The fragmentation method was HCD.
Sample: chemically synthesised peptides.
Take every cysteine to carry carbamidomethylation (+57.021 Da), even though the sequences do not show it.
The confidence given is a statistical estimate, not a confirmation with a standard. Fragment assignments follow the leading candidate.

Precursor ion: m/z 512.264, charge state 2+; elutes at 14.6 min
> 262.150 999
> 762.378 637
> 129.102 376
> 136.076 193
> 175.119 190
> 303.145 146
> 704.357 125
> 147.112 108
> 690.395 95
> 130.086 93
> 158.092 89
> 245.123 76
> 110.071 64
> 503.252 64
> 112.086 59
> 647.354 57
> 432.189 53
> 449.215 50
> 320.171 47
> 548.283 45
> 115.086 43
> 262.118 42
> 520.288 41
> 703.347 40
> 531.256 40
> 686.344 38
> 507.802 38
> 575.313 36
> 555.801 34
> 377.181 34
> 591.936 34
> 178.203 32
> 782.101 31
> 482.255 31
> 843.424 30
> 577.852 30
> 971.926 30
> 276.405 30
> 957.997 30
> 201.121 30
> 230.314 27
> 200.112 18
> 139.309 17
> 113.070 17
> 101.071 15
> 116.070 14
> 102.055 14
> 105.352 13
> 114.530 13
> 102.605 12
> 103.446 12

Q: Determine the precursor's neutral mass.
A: 1022.513 Da [(m/z − 1.00728) × 2].

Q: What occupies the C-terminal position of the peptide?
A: Arginine, i.e. R.

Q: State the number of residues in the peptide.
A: It contains 8 residues.

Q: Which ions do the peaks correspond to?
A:
- y1 +R, 175.12
- y2 +S, 262.15
- y3 +D, 377.18
- y5 +VV, 575.31
- y6 +E, 704.36
- b2 +YR, 320.17
- b3 +E, 449.22
- b4 +V, 548.28
- b5 +V, 647.35
- b6 +D, 762.38
- y1-NH3, 158.09
- y2-NH3, 245.12
- y6-H2O, 686.34
- y7-NH3, 843.42
- b2-NH3, 303.15
- b3-NH3, 432.19
- b4-NH3, 531.26
- a4, 520.29
- immonium E, 102.06
- immonium R-NH3, 112.09
- immonium Y, 136.08

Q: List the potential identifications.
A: YREVVDSR - 99%